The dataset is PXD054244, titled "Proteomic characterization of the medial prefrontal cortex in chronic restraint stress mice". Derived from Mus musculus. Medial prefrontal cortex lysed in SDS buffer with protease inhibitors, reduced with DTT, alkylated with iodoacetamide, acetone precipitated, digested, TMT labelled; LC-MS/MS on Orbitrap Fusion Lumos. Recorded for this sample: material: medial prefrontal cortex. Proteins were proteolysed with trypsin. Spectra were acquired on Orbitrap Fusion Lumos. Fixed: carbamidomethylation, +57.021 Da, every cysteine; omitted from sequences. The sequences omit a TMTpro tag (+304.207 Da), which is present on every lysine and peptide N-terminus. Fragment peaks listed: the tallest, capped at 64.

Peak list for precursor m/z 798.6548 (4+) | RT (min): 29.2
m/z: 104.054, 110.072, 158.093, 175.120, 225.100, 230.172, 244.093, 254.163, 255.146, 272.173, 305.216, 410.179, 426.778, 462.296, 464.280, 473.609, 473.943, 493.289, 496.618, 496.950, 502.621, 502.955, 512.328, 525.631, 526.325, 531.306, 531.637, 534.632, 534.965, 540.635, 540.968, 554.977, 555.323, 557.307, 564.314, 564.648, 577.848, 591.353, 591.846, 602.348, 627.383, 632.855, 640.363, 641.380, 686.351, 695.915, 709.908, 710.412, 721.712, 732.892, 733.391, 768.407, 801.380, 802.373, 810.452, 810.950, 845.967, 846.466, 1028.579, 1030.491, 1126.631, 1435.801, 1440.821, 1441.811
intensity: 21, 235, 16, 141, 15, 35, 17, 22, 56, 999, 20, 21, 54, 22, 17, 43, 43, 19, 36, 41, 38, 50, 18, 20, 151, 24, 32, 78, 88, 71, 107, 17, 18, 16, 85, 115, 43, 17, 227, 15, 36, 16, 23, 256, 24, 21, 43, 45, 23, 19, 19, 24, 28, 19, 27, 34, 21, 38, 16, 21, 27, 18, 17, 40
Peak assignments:
175.120	y1+
272.173	y2+
557.307	y5+
686.351	y6+
801.380	y7+
1030.491	y9+
426.778	b2++
462.296	b3++
526.325	b4++
591.846	b5++
641.380	b6++
709.908	b7++
473.609	b7+++
502.621	b8+++
810.452	b9++
540.635	b9+++
845.967	b10++
564.314	b10+++
158.093	y1-NH3+
254.163	y2-H2O+
255.146	y2-NH3+
225.100	internal HS
244.093	internal NE
410.179	internal HSNA
104.054	immonium M
110.072	immonium H
305.216	whole tag
473.943	b7+++ iso1
502.955	b8+++ iso1
540.968	b9+++ iso1
564.648	b10+++ iso1
710.412	b7++ iso1
810.950	b9++ iso1
846.466	b10++ iso1
Best match: KDAQMVHSNALNEDTQDELGDPR - very high, 99%
Modifications: only the fixed ones | Elemental formula: C120[13C]14H217N35[15N]4O48S | Theoretical neutral mass: 3190.5810 Da | Mass error: +2.8 ppm | Intensity explained: 79% | Bonds covered: 15 of 22 | From protein: Alpha-2-macroglobulin receptor-associated protein (Lrpap1, P55302) | Residues: 131-153 | Measured neutral mass: 3190.590 Da | Residues whose order the peaks leave open: K1-D2, L11-D14, T15-Q16, L19-D21